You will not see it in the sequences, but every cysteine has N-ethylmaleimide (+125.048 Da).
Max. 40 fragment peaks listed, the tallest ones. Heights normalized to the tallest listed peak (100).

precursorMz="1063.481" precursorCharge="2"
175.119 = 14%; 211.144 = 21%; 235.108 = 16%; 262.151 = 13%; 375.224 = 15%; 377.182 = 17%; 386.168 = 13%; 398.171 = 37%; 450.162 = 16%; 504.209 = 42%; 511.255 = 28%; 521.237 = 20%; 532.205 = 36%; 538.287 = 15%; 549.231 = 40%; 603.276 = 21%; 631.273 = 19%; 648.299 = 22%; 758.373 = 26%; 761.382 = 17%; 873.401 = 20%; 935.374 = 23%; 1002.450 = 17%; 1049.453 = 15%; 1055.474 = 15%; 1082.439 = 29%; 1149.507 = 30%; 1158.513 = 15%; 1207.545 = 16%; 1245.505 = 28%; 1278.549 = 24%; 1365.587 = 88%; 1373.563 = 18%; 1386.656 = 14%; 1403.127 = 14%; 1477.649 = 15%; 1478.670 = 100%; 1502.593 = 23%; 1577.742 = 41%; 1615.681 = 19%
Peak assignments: 175.119 y1 +R; 262.151 y2 +S; 377.182 y3 +D; 935.374 y8; 1082.439 y9 +F; 1245.505 y10 +Y; 1373.563 y11 +Q; 1502.593 y12 +E; 1615.681 y13 +I; 235.108 b2 +SF; 398.171 b3 +Y; 511.255 b4 +I
Plausible peptides:
  SFYIIEQYFGNEEEDSR (prob. 90%)
Modifications: none
Chemical formula: C95H132N22O34
Calculated monoisotopic mass: 2124.9276 Da
Intensity explained: 26%
Cleavages seen: 11 of 16
Source protein: Importin subunit alpha (Kap-alpha1, O76521)
Protein positions: 503-519
Organism: Drosophila melanogaster
Neutral mass: 2124.947 Da
Stretches of unproven order: S1-F2, G10-E14

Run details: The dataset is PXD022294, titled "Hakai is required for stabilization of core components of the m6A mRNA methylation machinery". The sample analysed here came from Drosophila melanogaster. The sample: strain: S2R+; material: cells; silac mix: Hakai knockdown (heavy) vs lacZ control knockdown (light), forward. The sample was digested using trypsin. Mass spectrometer: Q Exactive Plus. Fragmentation method: HCD.